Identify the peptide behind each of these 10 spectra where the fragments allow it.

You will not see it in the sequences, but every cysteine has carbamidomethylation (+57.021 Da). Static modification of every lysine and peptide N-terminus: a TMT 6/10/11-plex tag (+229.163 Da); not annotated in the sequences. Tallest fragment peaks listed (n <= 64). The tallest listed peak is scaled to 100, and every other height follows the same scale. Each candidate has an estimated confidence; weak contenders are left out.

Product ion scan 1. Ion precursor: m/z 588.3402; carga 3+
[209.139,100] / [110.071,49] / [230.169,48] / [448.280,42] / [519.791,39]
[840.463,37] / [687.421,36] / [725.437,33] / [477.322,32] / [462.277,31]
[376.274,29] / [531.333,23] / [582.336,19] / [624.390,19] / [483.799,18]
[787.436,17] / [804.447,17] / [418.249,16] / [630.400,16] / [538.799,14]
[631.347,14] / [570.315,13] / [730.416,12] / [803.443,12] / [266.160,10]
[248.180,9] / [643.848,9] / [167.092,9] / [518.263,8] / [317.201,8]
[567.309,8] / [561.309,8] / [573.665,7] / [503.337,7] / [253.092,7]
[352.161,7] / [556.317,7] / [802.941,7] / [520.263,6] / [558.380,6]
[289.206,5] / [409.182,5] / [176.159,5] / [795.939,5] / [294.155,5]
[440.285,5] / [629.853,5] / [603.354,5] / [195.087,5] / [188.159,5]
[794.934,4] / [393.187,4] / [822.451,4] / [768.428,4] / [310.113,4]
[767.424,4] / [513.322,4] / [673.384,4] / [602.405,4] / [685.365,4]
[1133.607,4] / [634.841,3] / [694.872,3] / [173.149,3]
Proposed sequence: STLVRHDTFTK
Confidence: 75%
Peak annotations: 110.071: imm. H | 230.169: intact tag | 253.092: internal HD | 289.206: a_1 | 317.201: b_1 | 376.274: y_1 | 418.249: b_2 | 477.322: y_2 | 503.337: a_3 | 513.322: b_3-H2O | 519.791: b_7^2 | 531.333: b_3 | 567.309: y_7^2 | 570.315: b_8^2 | 582.336: p-H2O^3 | 602.405: a_4 | 624.390: y_3 | 630.400: b_4 | 643.848: b_9^2 | 673.384: y_9^2 | 685.365: b_10-H2O^2 | 725.437: y_4 | 822.451: y_5-H2O | 840.463: y_5

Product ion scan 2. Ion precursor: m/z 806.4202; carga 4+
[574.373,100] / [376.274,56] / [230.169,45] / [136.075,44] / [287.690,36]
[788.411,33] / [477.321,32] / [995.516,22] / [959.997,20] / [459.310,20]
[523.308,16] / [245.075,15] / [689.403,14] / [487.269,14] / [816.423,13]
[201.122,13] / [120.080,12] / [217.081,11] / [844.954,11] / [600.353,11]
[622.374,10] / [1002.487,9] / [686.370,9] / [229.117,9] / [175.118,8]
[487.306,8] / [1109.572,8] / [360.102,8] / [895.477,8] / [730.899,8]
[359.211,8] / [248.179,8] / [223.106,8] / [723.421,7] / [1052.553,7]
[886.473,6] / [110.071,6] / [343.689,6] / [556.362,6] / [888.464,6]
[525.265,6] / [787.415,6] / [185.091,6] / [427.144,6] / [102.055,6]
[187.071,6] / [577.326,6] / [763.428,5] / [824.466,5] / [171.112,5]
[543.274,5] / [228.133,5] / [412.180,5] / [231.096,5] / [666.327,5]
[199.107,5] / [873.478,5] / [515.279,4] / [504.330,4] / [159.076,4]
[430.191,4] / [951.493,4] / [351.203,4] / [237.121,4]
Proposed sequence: EQITDADTKDLTEALDEDADPTK via the M+1 peak
Confidence: 99%
Peak annotations: 102.055: imm. E | 159.076: internal DA-CO | 171.112: internal PT-CO | 187.071: internal DA | 199.107: internal PT | 201.122: internal DL-CO | 217.081: internal TD | 229.117: internal DL | 230.169: intact tag | 231.096: internal TE | 245.075: internal DE | 287.690: y_3^2 | 359.211: b_1 | 360.102: internal DED | 376.274: y_1 | 459.310: y_2-H2O | 477.321: y_2 | 487.269: b_2 | 556.362: y_3-H2O | 574.373: y_3 | 600.353: b_3 | 689.403: y_4 | 730.899: b_9^2 | 788.411: b_10^2 | 816.423: b_5 | 844.954: b_11^2 | 886.473: b_12-H2O^2 | 895.477: b_12^2 | 951.493: b_13-NH3^2 | 959.997: b_13^2 | 995.516: b_14^2 | 1002.487: b_7 | 1109.572: b_16^2

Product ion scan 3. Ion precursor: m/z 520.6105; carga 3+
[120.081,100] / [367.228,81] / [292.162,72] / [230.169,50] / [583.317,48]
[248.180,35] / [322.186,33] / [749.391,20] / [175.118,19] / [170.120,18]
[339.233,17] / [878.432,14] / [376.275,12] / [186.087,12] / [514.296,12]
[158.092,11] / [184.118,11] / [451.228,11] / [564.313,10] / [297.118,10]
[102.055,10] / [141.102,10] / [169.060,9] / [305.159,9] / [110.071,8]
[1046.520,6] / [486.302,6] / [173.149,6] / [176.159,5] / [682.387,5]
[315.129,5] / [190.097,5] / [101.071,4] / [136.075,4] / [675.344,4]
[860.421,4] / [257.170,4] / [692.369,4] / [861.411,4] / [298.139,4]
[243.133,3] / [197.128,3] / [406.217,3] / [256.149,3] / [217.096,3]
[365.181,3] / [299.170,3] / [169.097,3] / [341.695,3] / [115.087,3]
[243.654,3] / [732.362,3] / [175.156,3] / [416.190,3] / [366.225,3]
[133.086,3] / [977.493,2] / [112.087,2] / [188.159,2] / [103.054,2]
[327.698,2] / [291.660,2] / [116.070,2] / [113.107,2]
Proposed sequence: HFS[Dehydrated]VEGQLEFR
Confidence: 90%
Peak annotations: 101.071: imm. Q | 102.055: imm. E | 110.071: imm. H | 112.087: imm. R-NH3 | 120.081: imm. F | 141.102: internal S[Dehydrated]V-CO | 158.092: y_1-NH3 | 169.097: internal S[Dehydrated]V | 175.118: y_1 | 184.118: b_1^2 | 186.087: internal GQ | 217.096: internal FS[Dehydrated] | 230.169: intact tag | 243.133: internal LE | 292.162: b_3^2 | 297.118: internal EGQ-H2O | 298.139: internal S[Dehydrated]VE | 299.170: internal GQL | 305.159: y_2-NH3 | 315.129: internal EGQ | 322.186: y_2 | 339.233: a_1 | 341.695: b_4^2 | 367.228: b_1 | 406.217: b_5^2 | 451.228: y_3 | 486.302: a_2 | 514.296: b_2 | 564.313: y_4 | 583.317: b_3 | 675.344: y_5-NH3 | 682.387: b_4 | 692.369: y_5 | 732.362: y_6-NH3 | 749.391: y_6 | 860.421: y_7-H2O | 861.411: y_7-NH3 | 878.432: y_7 | 977.493: y_8 | 1046.520: y_9

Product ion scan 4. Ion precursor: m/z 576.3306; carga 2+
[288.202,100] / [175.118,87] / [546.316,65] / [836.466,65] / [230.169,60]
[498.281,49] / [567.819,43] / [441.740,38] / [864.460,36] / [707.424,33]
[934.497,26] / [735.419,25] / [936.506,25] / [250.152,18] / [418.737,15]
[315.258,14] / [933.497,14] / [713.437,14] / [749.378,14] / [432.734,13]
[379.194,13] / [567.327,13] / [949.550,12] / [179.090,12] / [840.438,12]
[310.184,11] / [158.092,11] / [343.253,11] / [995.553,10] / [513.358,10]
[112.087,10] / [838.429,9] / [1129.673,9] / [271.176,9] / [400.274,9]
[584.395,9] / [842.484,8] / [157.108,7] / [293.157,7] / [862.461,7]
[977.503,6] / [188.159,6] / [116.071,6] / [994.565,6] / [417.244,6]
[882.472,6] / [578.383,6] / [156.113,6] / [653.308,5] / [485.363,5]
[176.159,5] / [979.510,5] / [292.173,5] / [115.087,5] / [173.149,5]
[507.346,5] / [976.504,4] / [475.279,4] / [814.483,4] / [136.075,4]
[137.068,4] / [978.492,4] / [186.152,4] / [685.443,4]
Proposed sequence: IGLAEEIR with a sodium ion in place of a proton (+21.982 Da); the site is not settled
Confidence: 90%
Peak annotations: 112.087: imm. R-NH3 | 157.108: y_1-H2O | 158.092: y_1-NH3 | 175.118: y_1 | 230.169: intact tag | 271.176: y_2-NH3 | 288.202: y_2 | 315.258: a_1 | 343.253: b_1 | 400.274: b_2 | 417.244: y_3 | 485.363: a_3 | 513.358: b_3 | 567.327: p-H2O^2 | 567.819: p-NH3^2 | 584.395: b_4 | 707.424: a_5 | 735.419: b_5 | 836.466: a_6 | 864.460: b_6

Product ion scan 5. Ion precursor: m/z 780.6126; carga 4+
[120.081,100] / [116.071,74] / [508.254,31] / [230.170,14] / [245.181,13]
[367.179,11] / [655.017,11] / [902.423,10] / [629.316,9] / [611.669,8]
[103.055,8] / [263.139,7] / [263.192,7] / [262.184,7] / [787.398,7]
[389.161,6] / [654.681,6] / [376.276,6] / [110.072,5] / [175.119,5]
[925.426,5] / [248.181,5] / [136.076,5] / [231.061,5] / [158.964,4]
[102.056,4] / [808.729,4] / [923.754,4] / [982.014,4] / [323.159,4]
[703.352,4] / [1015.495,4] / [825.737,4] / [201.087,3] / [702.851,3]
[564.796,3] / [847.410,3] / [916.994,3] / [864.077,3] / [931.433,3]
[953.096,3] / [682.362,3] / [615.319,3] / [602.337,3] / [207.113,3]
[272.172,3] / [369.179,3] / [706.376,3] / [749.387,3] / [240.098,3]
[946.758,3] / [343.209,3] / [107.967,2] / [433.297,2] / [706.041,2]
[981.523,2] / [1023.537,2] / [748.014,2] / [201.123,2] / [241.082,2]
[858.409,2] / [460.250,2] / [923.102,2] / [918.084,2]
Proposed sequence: EREQQDLEFAKEM[Oxidation]AEDDDDSFP via the M+1 peak
Confidence: 75%
Peak annotations: 102.056: imm. E | 116.071: y_1 | 120.081: imm. F | 201.087: internal AE | 230.170: intact tag | 231.061: internal DD | 263.139: y_2 | 508.254: b_6^2 | 564.796: b_7^2 | 611.669: b_11^3 | 629.316: b_8^2 | 654.681: b_12^3 | 655.017: b_12^3 13C | 702.851: b_9^2 | 703.352: b_9^2 13C | 808.729: b_16^3 | 916.994: b_11^2 | 923.754: b_19^3 | 981.523: b_12^2 | 1015.495: b_6

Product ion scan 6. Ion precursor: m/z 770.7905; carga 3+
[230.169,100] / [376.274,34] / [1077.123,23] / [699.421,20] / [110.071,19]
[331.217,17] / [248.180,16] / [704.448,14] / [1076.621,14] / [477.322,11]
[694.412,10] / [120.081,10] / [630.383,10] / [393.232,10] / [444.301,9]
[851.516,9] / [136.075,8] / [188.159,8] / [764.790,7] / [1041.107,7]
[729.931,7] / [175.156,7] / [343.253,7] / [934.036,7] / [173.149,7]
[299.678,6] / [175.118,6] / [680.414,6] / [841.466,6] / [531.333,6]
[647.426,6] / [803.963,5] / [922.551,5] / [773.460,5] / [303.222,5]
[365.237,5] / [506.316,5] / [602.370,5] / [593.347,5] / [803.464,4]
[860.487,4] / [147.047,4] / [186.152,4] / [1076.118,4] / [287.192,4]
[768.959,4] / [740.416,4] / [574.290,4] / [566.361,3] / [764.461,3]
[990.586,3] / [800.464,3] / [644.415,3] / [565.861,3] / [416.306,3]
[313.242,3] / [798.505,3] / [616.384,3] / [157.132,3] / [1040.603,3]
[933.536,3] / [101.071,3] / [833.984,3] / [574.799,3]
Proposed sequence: TISLEKEQAFGGLTK via the M+1 peak
Confidence: 99%
Peak annotations: 101.071: imm. Q | 120.081: imm. F | 230.169: intact tag | 287.192: y_3-NH3^2 | 303.222: a_1 | 331.217: b_1 | 376.274: y_1 | 416.306: a_2 | 444.301: b_2 | 477.322: y_2 | 531.333: b_3 | 565.861: b_6^2 | 566.361: b_6^2 13C | 630.383: b_7^2 | 644.415: b_4 | 647.426: y_4 | 694.412: b_8^2 | 704.448: y_5 | 729.931: b_9^2 | 764.461: p-H2O^3 | 764.790: p-NH3^3 | 768.959: y_10^2 | 773.460: b_5 | 803.464: b_10^2 | 803.963: b_10^2 13C | 851.516: y_6 | 860.487: b_12^2 | 922.551: y_7 | 933.536: y_13^2 | 934.036: y_13^2 13C

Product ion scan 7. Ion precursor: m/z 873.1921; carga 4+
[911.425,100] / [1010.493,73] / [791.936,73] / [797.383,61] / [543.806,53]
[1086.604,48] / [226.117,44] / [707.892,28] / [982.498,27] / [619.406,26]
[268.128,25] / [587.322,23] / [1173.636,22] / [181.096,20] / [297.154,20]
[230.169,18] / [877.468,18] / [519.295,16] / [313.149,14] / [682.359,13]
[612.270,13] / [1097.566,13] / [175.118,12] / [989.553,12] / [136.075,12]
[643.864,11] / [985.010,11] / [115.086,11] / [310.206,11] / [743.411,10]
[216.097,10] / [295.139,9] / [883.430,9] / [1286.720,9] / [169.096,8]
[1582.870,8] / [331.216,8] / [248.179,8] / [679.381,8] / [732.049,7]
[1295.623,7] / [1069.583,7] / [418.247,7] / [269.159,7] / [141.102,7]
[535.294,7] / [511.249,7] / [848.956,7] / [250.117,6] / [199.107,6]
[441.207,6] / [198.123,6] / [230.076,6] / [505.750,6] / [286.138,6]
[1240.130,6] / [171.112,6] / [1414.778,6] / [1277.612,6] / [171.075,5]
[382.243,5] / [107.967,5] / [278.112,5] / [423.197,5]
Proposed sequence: TSTYDNVPTSPQSQGNPAGALSPPASDSKR via the M+1 peak
Confidence: 99%
Peak annotations: 136.075: imm. Y | 141.102: internal PA-CO | 169.096: internal PA | 171.112: internal PT-CO | 175.118: y_1 | 181.096: internal PT-H2O | 198.123: internal PQ-CO | 199.107: internal PT | 216.097: internal QS | 226.117: internal PQ | 230.076: internal DN | 230.169: intact tag | 268.128: internal PTS-H2O | 286.138: internal PTS | 295.139: internal SPQ-H2O | 297.154: internal PAGA | 310.206: y_3^2 | 313.149: internal SPQ | 331.216: b_1 | 418.247: b_2 | 441.207: internal PQSQ | 511.249: internal PTSPQ | 519.295: b_3 | 535.294: y_8-NH3^2 | 543.806: y_8^2 | 587.322: y_9^2 | 612.270: internal PQSQGN | 619.406: y_3 | 643.864: y_10^2 | 679.381: y_11^2 | 682.359: b_4 | 707.892: y_12^2 | 732.049: y_20^3 | 743.411: y_13^2 | 791.936: y_14^2 | 797.383: b_5 | 848.956: y_15^2 | 877.468: y_16^2 | 883.430: a_6 | 911.425: b_6 | 982.498: a_7 | 985.010: y_18^2 | 989.553: y_7 | 1010.493: b_7 | 1069.583: y_8-NH3 | 1086.604: y_8 | 1097.566: y_20^2 | 1173.636: y_9 | 1240.130: y_23^2 | 1277.612: b_10-H2O | 1286.720: y_10 | 1295.623: b_10 | 1414.778: y_12 | 1582.870: y_14

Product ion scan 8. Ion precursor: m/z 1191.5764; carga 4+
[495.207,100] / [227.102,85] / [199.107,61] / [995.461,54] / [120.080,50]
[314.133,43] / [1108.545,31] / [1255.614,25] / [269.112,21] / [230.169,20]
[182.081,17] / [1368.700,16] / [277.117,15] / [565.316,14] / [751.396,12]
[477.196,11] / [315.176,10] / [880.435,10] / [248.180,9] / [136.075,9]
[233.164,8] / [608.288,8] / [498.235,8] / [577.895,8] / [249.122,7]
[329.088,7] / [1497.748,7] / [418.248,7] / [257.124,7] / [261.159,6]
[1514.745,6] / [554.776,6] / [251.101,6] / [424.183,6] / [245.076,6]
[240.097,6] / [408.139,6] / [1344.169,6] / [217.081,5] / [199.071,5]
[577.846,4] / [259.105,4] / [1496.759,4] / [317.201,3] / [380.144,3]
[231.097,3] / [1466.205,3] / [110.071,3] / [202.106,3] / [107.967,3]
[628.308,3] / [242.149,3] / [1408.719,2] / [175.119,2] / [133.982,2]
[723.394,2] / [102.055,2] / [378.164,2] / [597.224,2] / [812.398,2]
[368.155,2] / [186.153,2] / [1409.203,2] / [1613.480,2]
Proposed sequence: STFWEDIFIQQENDSIFKQNVTDGSTEFEFIIPESY via the M+1 peak
Confidence: 30%
Close rivals: STFWEDIFIQQEN[Deamidated]DSIFKQNVTDGSTEFEFIIPESY (prob. 20%); STFWEDIFIQQENDSIFKQN[Deamidated]VTDGSTEFEFIIPESY (prob. 15%); STFWEDIFIQQENDSIFKQ[Deamidated]NVTDGSTEFEFIIPESY (prob. 10%)
Peak annotations under the best match: 102.055: imm. E | 120.080: imm. F | 136.075: imm. Y | 182.081: y_1 | 199.071: internal TD-H2O | 199.107: internal PE-CO | 217.081: internal TD | 227.102: internal PE | 230.169: intact tag | 231.097: internal TE | 233.164: internal IF-CO | 242.149: internal IQ | 245.076: internal ED | 249.122: internal TF | 251.101: y_2-H2O | 257.124: internal QQ | 259.105: internal EF-H2O | 261.159: internal IF | 269.112: y_2 | 277.117: internal EF | 314.133: internal PES | 317.201: b_1 | 378.164: internal TEF | 380.144: y_3-H2O | 418.248: b_2 | 424.183: internal FEF | 477.196: y_4-H2O | 495.207: y_4 | 565.316: b_3 | 608.288: y_5 | 723.394: a_4 | 751.396: b_4 | 880.435: b_5 | 995.461: b_6 | 1108.545: b_7 | 1255.614: b_8 | 1368.700: b_9 | 1496.759: b_10

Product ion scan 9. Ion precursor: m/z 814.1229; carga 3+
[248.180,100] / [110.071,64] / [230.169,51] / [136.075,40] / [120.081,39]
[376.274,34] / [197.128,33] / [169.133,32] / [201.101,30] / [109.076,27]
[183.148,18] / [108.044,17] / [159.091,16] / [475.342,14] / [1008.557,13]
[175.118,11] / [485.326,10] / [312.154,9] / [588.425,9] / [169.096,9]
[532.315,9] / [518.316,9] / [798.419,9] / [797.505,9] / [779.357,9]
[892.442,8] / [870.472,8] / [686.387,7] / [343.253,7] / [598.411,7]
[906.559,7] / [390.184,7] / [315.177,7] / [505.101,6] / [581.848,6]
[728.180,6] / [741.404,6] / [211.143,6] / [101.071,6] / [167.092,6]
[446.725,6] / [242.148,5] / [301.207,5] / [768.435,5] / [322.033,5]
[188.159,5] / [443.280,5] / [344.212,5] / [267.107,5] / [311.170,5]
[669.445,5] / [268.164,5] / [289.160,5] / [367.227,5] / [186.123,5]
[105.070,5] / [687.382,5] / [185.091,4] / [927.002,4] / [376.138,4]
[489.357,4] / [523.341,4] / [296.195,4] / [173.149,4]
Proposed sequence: IM[Oxidation]CEILSSLQ[Deamidated]IGNFLVK
Confidence: 35%
Close rivals: IM[Oxidation]CEILSSLQIGNFLVK via the M+1 peak (prob. 35%)
Peak annotations under the best match: 120.081: imm. F | 230.169: intact tag | 343.253: b_1 | 376.274: y_1 | 475.342: y_2 | 588.425: y_3 | 779.357: b_4 | 892.442: b_5 | 906.559: y_6

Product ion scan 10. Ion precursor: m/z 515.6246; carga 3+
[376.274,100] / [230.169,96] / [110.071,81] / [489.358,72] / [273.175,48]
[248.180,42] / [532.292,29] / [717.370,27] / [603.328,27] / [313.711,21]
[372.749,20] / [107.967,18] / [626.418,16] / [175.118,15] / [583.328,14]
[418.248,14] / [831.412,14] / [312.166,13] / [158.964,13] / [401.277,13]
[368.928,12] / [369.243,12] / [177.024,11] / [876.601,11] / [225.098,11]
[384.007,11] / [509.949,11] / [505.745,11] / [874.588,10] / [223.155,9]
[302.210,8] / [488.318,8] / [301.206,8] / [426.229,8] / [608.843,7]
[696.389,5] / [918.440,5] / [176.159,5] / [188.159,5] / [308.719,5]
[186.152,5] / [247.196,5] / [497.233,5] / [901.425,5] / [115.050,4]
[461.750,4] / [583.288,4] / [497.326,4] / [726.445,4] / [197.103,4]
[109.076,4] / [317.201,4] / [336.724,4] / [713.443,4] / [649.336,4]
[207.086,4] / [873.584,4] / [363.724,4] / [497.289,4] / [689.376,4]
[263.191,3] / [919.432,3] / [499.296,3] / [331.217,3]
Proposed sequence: STNANNSHIK via the M+1 peak
Confidence: 99%
Peak annotations: 110.071: imm. H | 197.103: internal SH-CO | 207.086: internal SH-H2O | 225.098: internal SH | 230.169: intact tag | 313.711: y_3^2 | 317.201: b_1 | 376.274: y_1 | 418.248: b_2 | 489.358: y_2 | 532.292: b_3 | 603.328: b_4 | 626.418: y_3 | 689.376: a_5 | 713.443: y_4 | 717.370: b_5 | 831.412: b_6 | 901.425: b_7-NH3 | 918.440: b_7

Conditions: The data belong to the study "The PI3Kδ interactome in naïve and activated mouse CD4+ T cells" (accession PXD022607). Organism(s): Mus musculus. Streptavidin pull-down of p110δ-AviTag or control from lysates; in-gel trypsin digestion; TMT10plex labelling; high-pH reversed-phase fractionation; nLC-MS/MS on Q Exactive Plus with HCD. Experimental condition: material: CD4+ T cell blasts; extract: streptavidin affinity purification; mixed: p110δ-AviTag vs control pull-down, unstimulated vs TCR-stimulated. The digestion used trypsin. Spectra were acquired by HCD fragmentation; the instrument was Q Exactive Plus.